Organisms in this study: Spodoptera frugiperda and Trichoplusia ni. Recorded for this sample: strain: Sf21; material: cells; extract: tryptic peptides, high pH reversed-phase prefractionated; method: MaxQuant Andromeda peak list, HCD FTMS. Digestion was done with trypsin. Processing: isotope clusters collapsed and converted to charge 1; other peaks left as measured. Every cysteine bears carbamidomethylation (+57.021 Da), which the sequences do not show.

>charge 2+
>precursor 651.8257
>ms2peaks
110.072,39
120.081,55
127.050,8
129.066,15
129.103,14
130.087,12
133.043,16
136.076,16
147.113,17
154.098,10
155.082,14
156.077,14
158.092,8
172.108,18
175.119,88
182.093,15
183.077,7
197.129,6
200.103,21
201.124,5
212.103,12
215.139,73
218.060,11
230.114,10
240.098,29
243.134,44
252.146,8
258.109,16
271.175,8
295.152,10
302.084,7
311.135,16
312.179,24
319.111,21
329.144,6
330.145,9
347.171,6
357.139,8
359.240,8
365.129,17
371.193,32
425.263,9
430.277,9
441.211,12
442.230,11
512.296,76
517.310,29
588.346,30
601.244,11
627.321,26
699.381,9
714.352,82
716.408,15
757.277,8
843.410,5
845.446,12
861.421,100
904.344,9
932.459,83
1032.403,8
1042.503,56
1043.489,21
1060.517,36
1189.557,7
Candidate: LEQAFSDSLHR
Posterior probability: 99%
Modified residues: none
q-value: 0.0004
Residues whose order the peaks leave open: none
Fragment assignments: imm H 110.072 | imm F 120.081 | y_1-NH3 158.092 | internal QA-CO 172.108 | y_1 175.119 | internal QA 200.103 | internal SL 201.124 | a_2 215.139 | internal EQ-CO 230.114 | internal EQ-H2O 240.098 | b_2 243.134 | internal EQ 258.109 | y_2-NH3 295.152 | internal EQA-H2O 311.135 | y_2 312.179 | internal EQA 329.144 | internal QAF 347.171 | b_3 371.193 | y_3 425.263 | b_4 442.230 | y_4 512.296 | y_5 627.321 | y_6 714.352 | y_7-H2O 843.410 | y_7 861.421 | y_8 932.459 | y_9-H2O 1042.503 | y_9-NH3 1043.489 | y_9 1060.517 | y_10 1189.557